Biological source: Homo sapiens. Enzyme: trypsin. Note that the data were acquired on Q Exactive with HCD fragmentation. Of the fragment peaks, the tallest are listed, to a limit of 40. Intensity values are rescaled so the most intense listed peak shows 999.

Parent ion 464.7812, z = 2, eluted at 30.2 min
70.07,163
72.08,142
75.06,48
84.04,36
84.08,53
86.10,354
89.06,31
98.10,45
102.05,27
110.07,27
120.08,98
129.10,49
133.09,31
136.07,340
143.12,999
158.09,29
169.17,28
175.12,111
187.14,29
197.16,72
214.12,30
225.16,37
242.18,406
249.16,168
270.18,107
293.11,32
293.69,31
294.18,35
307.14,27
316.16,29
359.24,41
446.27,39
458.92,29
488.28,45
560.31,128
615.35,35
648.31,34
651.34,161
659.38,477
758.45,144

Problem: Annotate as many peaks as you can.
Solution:
- y1+, 175.12
- y4+, 446.27
- y5+, 560.31
- y6+, 659.38
- y7+, 758.45
- b2+, 270.18
- y1-NH3+, 158.09
- y3-NH3+, 316.16
- a1+, 143.12
- a2+, 242.18
- internal-VN, 214.12
- V immonium, 72.08
- L/I immonium, 86.10

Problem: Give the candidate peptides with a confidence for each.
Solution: [+57.0215]-IVVNLTGR
Estimated confidence: very likely
Alternatives: nothing close

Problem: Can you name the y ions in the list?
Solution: y1, y4, y5, y6 and y7.

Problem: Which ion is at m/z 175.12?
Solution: m/z 175.12: y1+, the last residue (R), charge 1+.